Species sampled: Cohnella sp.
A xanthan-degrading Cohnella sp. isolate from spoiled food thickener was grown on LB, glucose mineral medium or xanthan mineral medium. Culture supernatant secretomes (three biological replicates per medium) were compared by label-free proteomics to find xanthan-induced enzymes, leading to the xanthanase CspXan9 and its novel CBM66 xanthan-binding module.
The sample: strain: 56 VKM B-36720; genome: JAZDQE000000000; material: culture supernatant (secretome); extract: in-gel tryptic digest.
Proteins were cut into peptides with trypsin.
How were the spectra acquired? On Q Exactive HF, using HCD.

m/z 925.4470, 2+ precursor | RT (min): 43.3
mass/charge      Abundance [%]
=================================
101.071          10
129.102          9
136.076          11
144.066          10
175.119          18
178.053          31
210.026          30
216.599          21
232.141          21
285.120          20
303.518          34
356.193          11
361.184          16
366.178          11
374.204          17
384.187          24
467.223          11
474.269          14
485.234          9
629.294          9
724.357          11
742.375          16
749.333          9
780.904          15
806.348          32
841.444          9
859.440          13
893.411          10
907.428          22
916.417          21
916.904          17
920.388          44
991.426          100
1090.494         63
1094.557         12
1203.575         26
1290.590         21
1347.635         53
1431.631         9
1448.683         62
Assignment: AGSSVTGSLVANGC[+57.0215]DIEGR, 99%
Formula: C73H124N24O30S
Monoisotopic mass: 1848.8636 Da
Explained intensity: 61%
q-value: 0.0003
From protein: Glucose-1-phosphate adenylyltransferase subunit GlgD (glgD, A0ABT6TEQ2)
Location: 284-302
Neutral mass: 1848.879 Da
Order not shown by the fragments: A1-V5, G7-S8, C14-D15
Peak identities: 991.426 y9, 1090.494 y10, 1448.683 y14, 1347.635 y13, 920.388 y8, 806.348 y7, 1203.575 y11, 384.187 b5-H2O, 232.141 y2, 285.120 b4-H2O, 175.119 y1, 742.375 b9-H2O, 361.184 y3, 474.269 y4, 101.071 a2, 749.333 y6, 485.234 b6-H2O, 841.444 b10-H2O, 629.294 b8-H2O